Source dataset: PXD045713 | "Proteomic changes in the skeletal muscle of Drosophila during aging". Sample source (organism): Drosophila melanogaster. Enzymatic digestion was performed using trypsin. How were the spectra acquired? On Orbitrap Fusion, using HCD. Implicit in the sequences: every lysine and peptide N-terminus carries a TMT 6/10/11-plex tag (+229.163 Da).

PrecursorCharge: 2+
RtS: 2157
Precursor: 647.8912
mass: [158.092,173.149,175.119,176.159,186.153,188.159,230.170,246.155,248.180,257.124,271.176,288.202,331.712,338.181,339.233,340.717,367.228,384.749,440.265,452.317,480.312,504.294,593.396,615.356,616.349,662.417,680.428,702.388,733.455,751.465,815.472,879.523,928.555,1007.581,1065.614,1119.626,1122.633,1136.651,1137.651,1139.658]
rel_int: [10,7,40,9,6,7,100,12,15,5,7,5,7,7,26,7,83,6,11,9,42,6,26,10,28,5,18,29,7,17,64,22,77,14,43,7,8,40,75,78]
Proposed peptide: HILSAQQLR, probability 99%
Calculated mass: 1293.7720 Da
Mass error: -3.2 ppm
Cleavages seen: 8 of 8
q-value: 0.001
Neutral mass: 1293.768 Da
Ion assignments: 230.17 -> tag ion, 367.23 -> b1, 928.56 -> y8, 815.47 -> y7, 480.31 -> b2, 175.12 -> y1, 702.39 -> y6, 593.40 -> b3, 339.23 -> a1, 879.52 -> b6, 680.43 -> b4, 751.47 -> b5, 1007.58 -> b7, 440.27 -> b6 2+, 158.09 -> y1-NH3, 615.36 -> y5, 452.32 -> a2, 340.72 -> b4 2+, 331.71 -> b4-H2O 2+, 271.18 -> y2-NH3, 733.46 -> b5-H2O, 504.29 -> b7 2+, 288.20 -> y2, 662.42 -> b4-H2O, 257.12 -> int. QQ